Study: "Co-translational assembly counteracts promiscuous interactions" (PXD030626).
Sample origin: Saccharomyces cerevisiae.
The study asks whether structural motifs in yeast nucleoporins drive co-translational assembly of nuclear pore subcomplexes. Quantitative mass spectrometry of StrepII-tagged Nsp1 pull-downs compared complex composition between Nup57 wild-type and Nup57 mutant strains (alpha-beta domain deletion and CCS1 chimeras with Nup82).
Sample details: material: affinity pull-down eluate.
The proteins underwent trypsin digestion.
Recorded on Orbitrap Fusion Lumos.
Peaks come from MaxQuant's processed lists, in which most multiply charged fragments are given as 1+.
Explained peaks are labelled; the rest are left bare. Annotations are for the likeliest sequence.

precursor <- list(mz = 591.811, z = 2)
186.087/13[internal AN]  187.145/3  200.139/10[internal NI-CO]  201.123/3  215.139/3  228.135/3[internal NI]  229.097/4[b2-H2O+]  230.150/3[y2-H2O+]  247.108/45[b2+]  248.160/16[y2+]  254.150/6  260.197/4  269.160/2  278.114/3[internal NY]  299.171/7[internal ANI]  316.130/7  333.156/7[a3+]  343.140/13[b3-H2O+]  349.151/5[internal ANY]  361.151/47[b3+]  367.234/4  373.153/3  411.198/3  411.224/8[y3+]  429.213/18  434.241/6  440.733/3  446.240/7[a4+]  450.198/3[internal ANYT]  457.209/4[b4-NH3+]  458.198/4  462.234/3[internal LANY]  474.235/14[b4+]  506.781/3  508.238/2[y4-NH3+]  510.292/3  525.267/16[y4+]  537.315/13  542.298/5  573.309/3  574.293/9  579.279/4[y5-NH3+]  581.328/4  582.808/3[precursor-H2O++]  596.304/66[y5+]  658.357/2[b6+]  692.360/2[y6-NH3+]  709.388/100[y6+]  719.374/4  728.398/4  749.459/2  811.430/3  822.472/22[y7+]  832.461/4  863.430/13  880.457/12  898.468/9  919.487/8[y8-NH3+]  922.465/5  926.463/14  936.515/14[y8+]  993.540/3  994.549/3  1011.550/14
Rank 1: [Formyl]-FANILANYTK (prob. 85%)
Formula: C55H83N13O16 | Monoisotopic mass: 1181.6081 Da | Bond coverage: 7 of 9 | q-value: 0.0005 | Protein: Nucleoporin NIC96 (NIC96, P34077) | Location: 534-543 | Stretches of unproven order: F1-A2, T9-K10